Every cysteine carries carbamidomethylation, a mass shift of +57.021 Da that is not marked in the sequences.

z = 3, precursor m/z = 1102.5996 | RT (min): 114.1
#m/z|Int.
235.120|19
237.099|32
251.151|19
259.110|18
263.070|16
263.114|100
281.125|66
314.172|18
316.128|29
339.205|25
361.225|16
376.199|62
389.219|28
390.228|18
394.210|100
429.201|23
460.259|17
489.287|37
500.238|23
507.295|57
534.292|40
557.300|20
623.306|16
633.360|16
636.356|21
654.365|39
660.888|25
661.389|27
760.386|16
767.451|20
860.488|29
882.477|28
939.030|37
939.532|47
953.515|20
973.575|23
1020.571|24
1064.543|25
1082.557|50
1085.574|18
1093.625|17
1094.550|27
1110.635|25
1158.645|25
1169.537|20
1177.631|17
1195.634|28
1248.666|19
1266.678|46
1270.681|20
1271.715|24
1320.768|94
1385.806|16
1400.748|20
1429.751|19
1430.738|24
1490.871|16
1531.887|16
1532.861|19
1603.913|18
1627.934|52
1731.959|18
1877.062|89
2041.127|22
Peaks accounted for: 534.292 y6+, 633.360 y7+ +V, 860.488 y9+ +NL, 973.575 y10+ +L, 1110.635 y11+ +H, 1320.768 y13+ +PL, 660.888 y13++, 1490.871 y15+ +GL, 1877.062 y19+, 939.030 y19++, 1020.571 y20++ +Y, 281.125 b2+ +[+42.0106]-TH, 394.210 b3+ +L, 507.295 b4+ +L, 654.365 b5+ +F, 767.451 b6+ +L, 882.477 b7+ +D, 953.515 b8+ +A, 1082.557 b9+ +E, 1195.634 b10+ +L, 1266.678 b11+ +A, 1429.751 b12+ +Y, 263.114 b2-H2O+, 376.199 b3-H2O+, 489.287 b4-H2O+, 636.356 b5-H2O+, 1064.543 b9-H2O+, 1177.631 b10-H2O+, 1248.666 b11-H2O+, 251.151 internal HL, 314.172 internal AEL, 429.201 internal LDAE, 557.300 internal PTSTGL, 661.389 y13++ isotope, 939.532 y19++ isotope
Peptide candidates:
1) [+42.0106]-THLLFLDAELAYPTSTGLPLHLNLVGSATAK [fairly confident]
Calculated mass: 3304.7707 Da | Intensity explained: 68% | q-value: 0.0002 | Order not shown by the fragments: T1-H2, P13-T16, G17-L18, P19-L20, N23-L24, G26-K31

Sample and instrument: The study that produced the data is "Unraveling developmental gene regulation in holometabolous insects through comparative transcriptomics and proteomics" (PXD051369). Species of origin: Bombyx mori. Conditions of this sample: material: whole animal; time: pupa, day 3 post-pupation; stage: pupa. The protease here was trypsin. Spectra were recorded on Orbitrap Exploris 480 using HCD fragmentation.